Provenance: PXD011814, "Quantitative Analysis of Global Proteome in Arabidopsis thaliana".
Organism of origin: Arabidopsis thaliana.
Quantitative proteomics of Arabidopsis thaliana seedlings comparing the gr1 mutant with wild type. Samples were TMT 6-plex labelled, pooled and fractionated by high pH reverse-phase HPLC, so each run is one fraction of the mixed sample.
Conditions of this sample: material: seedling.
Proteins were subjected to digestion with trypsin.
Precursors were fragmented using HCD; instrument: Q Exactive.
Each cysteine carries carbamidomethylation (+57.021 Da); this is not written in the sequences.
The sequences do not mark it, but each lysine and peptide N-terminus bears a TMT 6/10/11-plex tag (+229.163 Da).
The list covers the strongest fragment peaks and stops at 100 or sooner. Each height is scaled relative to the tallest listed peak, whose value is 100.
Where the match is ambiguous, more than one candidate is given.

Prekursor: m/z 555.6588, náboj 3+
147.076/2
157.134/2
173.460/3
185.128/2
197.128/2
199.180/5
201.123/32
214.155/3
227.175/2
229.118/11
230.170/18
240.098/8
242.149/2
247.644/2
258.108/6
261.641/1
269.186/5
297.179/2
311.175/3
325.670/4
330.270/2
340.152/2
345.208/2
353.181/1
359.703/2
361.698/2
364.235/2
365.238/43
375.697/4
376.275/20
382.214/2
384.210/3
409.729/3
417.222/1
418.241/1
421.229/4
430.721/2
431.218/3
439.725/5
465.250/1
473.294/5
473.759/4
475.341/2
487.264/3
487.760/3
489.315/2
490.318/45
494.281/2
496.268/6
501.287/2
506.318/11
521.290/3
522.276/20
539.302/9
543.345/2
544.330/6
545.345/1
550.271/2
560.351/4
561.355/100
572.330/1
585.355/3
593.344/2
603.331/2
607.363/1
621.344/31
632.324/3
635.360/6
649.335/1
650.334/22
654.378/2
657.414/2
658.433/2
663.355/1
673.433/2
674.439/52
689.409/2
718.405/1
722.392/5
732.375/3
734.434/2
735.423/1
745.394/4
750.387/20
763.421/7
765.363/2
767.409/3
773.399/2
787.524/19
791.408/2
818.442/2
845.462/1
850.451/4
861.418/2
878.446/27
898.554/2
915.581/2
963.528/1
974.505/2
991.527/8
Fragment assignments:
157.134	IA-CO internal
185.128	IA internal
199.180	LI-CO internal
214.155	QL-CO internal
227.175	LI internal
230.170	whole tag
240.098	EQ-H2O internal
242.149	QL internal
258.108	EQ internal
376.275	y1
473.294	y2-NH3
490.318	y2
543.345	y3-H2O
544.330	y3-NH3
561.355	y3
593.344	a3
603.331	b3-H2O
621.344	b3
657.414	y4-NH3
674.439	y4
722.392	a4
732.375	b4-H2O
750.387	b4
787.524	y5
850.451	a5
861.418	b5-NH3
878.446	b5
898.554	y6-NH3
915.581	y6
963.528	a6
974.505	b6-NH3
991.527	b6
First choice: DLYEQLIANK
Certainty: 0.99
Modifications: only the fixed ones
Molecular formula: C70[13C]8H127N15[15N]2O22
Explained intensity: 57%
Bonds covered: 7 of 9
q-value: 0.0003
From protein: Phosphoribulokinase, chloroplastic (At1g32060, P25697)
Precursor neutral mass: 1663.955 Da